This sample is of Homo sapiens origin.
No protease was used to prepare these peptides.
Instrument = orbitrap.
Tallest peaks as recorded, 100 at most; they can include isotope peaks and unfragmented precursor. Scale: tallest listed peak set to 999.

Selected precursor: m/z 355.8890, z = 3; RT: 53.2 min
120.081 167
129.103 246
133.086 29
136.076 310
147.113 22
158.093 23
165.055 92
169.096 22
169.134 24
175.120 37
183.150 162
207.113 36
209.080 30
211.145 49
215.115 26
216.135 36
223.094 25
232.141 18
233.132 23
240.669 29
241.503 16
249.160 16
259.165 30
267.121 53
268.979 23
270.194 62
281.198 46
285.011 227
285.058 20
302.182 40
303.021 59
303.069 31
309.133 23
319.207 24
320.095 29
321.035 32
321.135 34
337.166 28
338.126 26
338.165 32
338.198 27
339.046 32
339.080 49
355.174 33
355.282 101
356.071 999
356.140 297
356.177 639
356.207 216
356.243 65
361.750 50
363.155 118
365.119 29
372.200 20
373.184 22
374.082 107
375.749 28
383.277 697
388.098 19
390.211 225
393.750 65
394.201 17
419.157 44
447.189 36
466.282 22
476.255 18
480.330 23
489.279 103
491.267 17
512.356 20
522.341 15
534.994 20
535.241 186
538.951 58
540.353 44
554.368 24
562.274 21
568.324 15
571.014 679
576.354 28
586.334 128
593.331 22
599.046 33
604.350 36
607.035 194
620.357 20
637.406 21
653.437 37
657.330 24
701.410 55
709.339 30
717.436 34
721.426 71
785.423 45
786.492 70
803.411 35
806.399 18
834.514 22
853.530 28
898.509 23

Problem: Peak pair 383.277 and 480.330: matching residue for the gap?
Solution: Spacing 97.053 -> proline (P), residue mass 97.053.

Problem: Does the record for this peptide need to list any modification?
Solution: Negative.

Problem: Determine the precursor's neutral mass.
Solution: The neutral mass is 1064.645 Da, from (m/z − 1.00728) × 3.

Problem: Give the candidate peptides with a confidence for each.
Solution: RLLPPVGTGR
Probability: 99%
Also possible: none

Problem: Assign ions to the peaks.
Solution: b3 (383.277) | y4 (390.211) | y6 (586.334) | y5 (489.279) | b2 (270.194) | y1 (175.120) | b4++ (240.669) | y2-NH3 (215.115) | b4 (480.330) | y1-NH3 (158.093) | y4-NH3 (373.184) | y4-H2O (372.200) | y2 (232.141) | y6-H2O (568.324)